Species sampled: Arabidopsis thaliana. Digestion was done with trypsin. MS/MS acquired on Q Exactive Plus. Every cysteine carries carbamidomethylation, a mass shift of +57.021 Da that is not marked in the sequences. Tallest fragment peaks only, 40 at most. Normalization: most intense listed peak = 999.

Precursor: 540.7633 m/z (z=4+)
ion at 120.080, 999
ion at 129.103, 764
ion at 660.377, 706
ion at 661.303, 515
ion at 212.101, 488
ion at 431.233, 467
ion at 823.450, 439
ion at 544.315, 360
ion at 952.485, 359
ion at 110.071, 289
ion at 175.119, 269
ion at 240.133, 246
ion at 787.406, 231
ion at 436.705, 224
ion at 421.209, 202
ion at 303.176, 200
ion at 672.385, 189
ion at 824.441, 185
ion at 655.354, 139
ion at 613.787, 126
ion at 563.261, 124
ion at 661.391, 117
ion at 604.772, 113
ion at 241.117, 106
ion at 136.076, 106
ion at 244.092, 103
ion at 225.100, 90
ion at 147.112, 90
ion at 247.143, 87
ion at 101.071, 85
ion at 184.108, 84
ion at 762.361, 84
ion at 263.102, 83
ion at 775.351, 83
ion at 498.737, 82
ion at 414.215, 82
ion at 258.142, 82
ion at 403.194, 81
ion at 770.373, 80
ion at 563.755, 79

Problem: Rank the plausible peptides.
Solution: HSGRPGGM(ox)TVETFDQLQQR, probability 0.99

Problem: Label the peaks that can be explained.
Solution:
immonium Q	101.071
immonium H	110.071
immonium F	120.080
y1	175.119
int. PGG	212.101
b2	225.100
int. DQ	244.092
int. FD	263.102
y2	303.176
y3-NH3	414.215
y3	431.233
b10^2	498.737
y4	544.315
b11^2	563.261
b12-H2O^2	604.772
b12^2	613.787
y5-NH3	655.354
y5	672.385
y6-NH3	770.373
y6	787.406